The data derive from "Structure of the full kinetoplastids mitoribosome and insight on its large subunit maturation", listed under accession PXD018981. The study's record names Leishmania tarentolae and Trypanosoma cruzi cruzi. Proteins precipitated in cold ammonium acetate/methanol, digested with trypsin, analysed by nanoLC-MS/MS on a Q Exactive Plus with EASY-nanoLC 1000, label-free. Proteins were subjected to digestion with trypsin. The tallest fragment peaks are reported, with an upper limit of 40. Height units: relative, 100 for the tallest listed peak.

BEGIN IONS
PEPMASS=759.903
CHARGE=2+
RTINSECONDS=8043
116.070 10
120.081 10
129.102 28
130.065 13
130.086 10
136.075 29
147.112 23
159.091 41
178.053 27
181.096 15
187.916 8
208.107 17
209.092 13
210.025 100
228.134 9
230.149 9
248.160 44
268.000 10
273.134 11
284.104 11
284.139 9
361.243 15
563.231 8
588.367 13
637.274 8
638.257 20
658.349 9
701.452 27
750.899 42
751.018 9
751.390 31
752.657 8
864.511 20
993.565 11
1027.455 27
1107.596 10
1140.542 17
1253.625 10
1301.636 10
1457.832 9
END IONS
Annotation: 147.11 [y(1) +K]; 248.16 [y(2) +T]; 361.24 [y(3) +L]; 588.37 [y(5) +NL]; 701.45 [y(6) +I]; 864.51 [y(7) +Y]; 993.57 [y(8) +E]; 1107.60 [y(9) +N]; 129.10 [y(1)-H2O]; 130.09 [y(1)-NH3]; 230.15 [y(2)-H2O]; 208.11 [b(2)-H2O]; 209.09 [b(2)-NH3]; 637.27 [b(5)-H2O]; 638.26 [b(5)-NH3]; 1027.46 [b(8)-H2O]; 1140.54 [b(9)-H2O]; 1253.63 [b(10)-H2O]; 750.90 [precursor-H2O++]; 751.39 [precursor-NH3++]; 228.13 [int IN]; 284.14 [int PW]; 136.08 [immonium Y]; 159.09 [immonium W]
Likeliest peptide: QPWNEYINLLTK [confident, 99%]
Mods: none | Calculated monoisotopic mass: 1517.7878 Da | Share of listed intensity explained: 65% | Cleavages seen: 8 of 11